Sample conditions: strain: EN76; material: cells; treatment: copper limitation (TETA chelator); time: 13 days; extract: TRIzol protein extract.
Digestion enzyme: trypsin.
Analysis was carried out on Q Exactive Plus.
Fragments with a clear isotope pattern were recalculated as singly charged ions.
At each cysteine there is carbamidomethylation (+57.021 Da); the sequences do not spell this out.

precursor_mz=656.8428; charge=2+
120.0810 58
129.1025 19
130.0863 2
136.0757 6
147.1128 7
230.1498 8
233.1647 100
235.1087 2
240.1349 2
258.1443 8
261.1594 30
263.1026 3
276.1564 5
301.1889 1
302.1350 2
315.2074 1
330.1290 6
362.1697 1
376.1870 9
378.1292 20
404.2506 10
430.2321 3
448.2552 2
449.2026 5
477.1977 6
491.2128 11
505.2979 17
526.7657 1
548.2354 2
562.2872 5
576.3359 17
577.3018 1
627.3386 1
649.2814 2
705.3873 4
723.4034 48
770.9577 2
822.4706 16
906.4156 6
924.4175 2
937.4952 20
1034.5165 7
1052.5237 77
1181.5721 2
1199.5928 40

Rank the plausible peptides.
IFDDVFATKEK, probability 0.99

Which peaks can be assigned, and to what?
y1 +K = 147.11; y2 +E = 276.16; y3 +K = 404.25; y4 +T = 505.30; y5 +A = 576.34; y6 +F = 723.40; y7 +V = 822.47; y8 +D = 937.50; y9 +D = 1052.52; y9^2 = 526.77; y10 +F = 1199.59; b2 +IF = 261.16; b3 +D = 376.19; b4 +D = 491.21; y1-H2O = 129.10; y1-NH3 = 130.09; y2-H2O = 258.14; y6-H2O = 705.39; y9-H2O = 1034.52; y10-H2O = 1181.57; a2 = 233.16; int. TK = 230.15; int. FD-CO = 235.11; int. FD = 263.10; int. ATK = 301.19; int. DDV = 330.13; int. DVF = 362.17; int. FDD = 378.13; int. ATKE = 430.23; int. FATK = 448.26; int. FDDV = 477.20; imm. F = 120.08

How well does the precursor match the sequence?
The theoretical value, m/z 656.8428, yields a relative error of 0.0 ppm.